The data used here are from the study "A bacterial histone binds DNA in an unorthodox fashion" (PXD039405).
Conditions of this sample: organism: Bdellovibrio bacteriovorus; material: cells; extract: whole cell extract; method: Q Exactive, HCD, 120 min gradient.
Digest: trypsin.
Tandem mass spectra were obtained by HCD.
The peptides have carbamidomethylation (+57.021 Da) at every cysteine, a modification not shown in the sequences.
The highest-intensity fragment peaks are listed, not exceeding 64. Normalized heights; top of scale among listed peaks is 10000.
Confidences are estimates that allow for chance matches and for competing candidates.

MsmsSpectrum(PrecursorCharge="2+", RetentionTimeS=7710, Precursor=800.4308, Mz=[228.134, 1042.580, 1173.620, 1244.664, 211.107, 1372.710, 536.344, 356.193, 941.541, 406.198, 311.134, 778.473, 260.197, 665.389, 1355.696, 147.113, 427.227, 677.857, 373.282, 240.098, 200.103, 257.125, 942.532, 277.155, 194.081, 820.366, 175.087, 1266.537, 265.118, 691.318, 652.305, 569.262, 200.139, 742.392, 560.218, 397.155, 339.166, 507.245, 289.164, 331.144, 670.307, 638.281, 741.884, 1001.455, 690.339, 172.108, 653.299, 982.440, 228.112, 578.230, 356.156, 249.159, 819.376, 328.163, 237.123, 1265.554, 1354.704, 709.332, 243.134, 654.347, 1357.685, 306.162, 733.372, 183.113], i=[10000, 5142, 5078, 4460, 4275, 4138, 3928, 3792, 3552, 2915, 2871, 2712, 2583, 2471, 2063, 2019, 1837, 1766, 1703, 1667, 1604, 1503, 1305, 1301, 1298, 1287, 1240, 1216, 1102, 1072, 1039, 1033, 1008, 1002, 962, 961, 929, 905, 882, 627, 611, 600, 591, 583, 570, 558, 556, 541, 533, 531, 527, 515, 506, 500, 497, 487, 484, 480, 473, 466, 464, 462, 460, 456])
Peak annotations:
y(1) 147.113
int QA-CO 172.108
int QA 200.103
a(2) 200.139
b(2)-NH3 211.107
b(2) 228.134
int TY-CO 237.123
int LE 243.134
int YL-CO 249.159
int QQ 257.125
y(2) 260.197
int TY 265.118
int YL 277.155
int QQA 328.163
int QAM 331.144
b(3)-NH3 339.166
b(3) 356.193
y(3) 373.282
int YLE 406.198
b(4) 427.227
int TYLE 507.245
y(4) 536.344
int YLEY 569.262
y(5) 665.389
y(11)-H2O++ 677.857
y(12)-H2O++ 741.884
y(12)-H2O++ isotope 742.392
y(6) 778.473
y(7) 941.541
y(8) 1042.580
y(9) 1173.620
y(10) 1244.664
y(11)-H2O 1354.704
y(11)-NH3 1355.696
y(11) 1372.710
Sequences that fit: {"VQQAMTYLEYIIK": "very likely, 90%"}
Mass error: +5.8 ppm | Backbone bonds with an ion: 11 of 12 | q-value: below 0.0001 | Source protein: Adventurous gliding motility protein U (B9G79_14345, A0A1Z3NB59) | Residues: 291-303 | Taxon: Bdellovibrio bacteriovorus | Stretches of unproven order: V1-Q2